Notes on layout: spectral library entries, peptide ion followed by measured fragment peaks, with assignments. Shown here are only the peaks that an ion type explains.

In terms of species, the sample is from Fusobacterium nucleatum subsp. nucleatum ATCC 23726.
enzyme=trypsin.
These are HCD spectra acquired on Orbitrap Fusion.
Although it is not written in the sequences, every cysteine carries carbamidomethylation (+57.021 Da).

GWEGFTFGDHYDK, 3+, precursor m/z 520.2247
> (136.076 87) immonium Y
> (147.113 180) y1
> (159.091 97) immonium W
> (177.102 321) internal-GF-CO
> (205.097 152) internal-GF
> (216.113 999) a2
> (221.128 315) internal-FT-CO
> (244.109 679) b2
> (249.124 118) internal-FT
> (262.141 121) y2
> (288.134 166) internal-WE-CO
> (301.132 69) internal-HY
> (306.145 102) internal-GFT
> (310.116 141) internal-GDH
> (316.130 71) internal-WE
> (416.155 80) internal-DHY
> (425.205 179) y3
> (441.194 121) y7²⁺
> (457.183 59) internal-FGDH
> (473.178 74) internal-GDHY
> (491.719 88) y8²⁺
> (562.262 276) y4
> (593.761 49) y10²⁺
> (649.280 82) y11-H2O²⁺
> (677.292 79) y5
> (716.300 95) y6-H2O
> (734.310 570) y6
> (863.371 71) y7-H2O
> (881.374 433) y7
> (982.422 333) y8
Assignment confidence: near certain, 99%

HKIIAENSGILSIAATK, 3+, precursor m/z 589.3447
> (147.112 446) y1
> (248.161 316) y2
> (266.163 123) b2
> (319.198 176) y3
> (390.235 329) y4
> (467.247 144) b9-NH3²⁺
> (503.316 145) y5
> (703.437 999) y7
> (873.539 272) y9
> (876.452 121) b8-NH3
> (933.487 178) b9-NH3
> (950.506 253) b9
Assignment confidence: near certain, 99%

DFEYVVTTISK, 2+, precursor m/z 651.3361
> (120.081 209) immonium F
> (129.102 104) y1-H2O
> (130.086 50) y1-NH3
> (136.076 170) immonium Y
> (147.113 84) y1
> (173.129 29) internal-VT-CO
> (201.124 51) internal-VT
> (216.135 47) y2-H2O
> (234.145 223) y2
> (235.104 36) a2
> (259.108 221) internal-FE-H2O
> (263.139 48) internal-YV
> (277.118 999) internal-FE
> (284.162 78) internal-VTT-H2O
> (302.172 50) internal-VTT
> (347.228 131) y3
> (364.150 99) a3
> (374.135 497) b3-H2O
> (392.146 205) b3
> (448.275 147) y4
> (537.197 105) b4-H2O
> (549.322 255) y5
> (555.205 32) b4
> (648.388 400) y6
> (654.281 54) b5
> (747.454 407) y7
> (910.513 245) y8
Assignment confidence: near certain, 99%

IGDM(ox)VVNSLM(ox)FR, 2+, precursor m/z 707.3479
> (171.113 144) b2
> (175.120 177) y1
> (286.142 417) b3
> (320.093 614) internal-GDM(ox)
> (322.191 140) y2
> (346.181 77) internal-M(ox)VV
> (362.141 108) internal-DM(ox)V
> (369.180 88) b4-CH4SO
> (419.165 274) internal-GDM(ox)V
> (433.180 361) b4
> (468.249 163) b5-CH4SO
> (469.230 165) y3
> (504.252 313) a5
> (532.248 146) b5
> (567.315 80) b6-CH4SO
> (582.310 135) y4
> (605.342 178) y5-CH4SO
> (669.342 301) y5
> (675.353 97) precursor-CH4SO²⁺
> (719.387 827) y6-CH4SO
> (766.363 63) y6-NH3
> (783.385 925) y6
> (818.455 982) y7-CH4SO
> (865.421 116) y7-NH3
> (882.452 999) y7
> (917.523 382) y8-CH4SO
> (981.519 330) y8
> (1064.565 82) y9-CH4SO
> (1236.611 166) y11-CH4SO
> (1300.602 67) y11
Assignment confidence: near certain, 99%

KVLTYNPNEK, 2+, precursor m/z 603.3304
> (129.102 999) y1-H2O
> (130.086 40) y1-NH3
> (136.076 33) immonium Y
> (147.112 91) y1
> (185.164 31) internal-VL-CO
> (200.176 44) a2
> (210.160 74) b2-H2O
> (211.144 64) b2-NH3
> (212.101 59) internal-NP
> (213.160 47) internal-VL
> (228.171 96) b2
> (258.146 58) y2-H2O
> (276.156 60) y2
> (313.263 47) a3
> (314.206 43) internal-VLT
> (323.245 54) b3-H2O
> (341.147 137) internal-PNE
> (341.258 56) b3
> (373.175 104) y3-NH3
> (390.198 53) y3
> (469.240 65) y4-H2O
> (470.227 142) y4-NH3
> (487.254 717) y4
> (492.248 55) internal-LTYN
> (594.826 35) precursor-NH3²⁺
> (601.295 188) y5
> (702.376 30) b6-NH3
> (719.395 45) b6
> (764.359 152) y6
> (865.412 270) y7
> (961.479 56) y8-NH3
> (978.496 543) y8
> (1077.565 151) y9
Assignment confidence: near certain, 99%